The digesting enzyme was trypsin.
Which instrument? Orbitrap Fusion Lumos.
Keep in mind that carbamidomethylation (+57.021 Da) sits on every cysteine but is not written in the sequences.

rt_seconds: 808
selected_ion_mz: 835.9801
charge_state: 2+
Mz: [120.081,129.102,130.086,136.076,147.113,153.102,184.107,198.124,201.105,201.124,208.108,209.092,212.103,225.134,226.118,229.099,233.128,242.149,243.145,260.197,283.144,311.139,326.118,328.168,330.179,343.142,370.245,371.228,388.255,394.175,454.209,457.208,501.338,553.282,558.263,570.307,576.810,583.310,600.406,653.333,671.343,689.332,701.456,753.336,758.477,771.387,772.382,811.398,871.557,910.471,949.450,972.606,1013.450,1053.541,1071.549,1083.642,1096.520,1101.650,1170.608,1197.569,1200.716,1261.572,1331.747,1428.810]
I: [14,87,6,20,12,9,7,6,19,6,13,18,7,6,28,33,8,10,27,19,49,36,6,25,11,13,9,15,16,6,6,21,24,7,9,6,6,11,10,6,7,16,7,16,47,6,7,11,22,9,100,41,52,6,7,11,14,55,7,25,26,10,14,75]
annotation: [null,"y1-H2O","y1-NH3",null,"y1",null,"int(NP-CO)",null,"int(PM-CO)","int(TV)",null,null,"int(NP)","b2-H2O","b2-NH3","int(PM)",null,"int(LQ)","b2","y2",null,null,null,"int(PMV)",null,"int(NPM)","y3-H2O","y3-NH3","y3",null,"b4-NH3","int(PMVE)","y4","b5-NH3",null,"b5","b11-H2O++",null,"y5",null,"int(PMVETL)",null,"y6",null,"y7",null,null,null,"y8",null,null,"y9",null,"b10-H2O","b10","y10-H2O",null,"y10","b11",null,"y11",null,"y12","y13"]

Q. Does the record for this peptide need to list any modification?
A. Modifications to report: none.

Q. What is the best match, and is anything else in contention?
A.
1. KNPMVETLGTVLQLK (99%)

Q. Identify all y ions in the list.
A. y1, y2, y3, y4, y5, y6, y7, y8, y9, y10, y11, y12 and y13.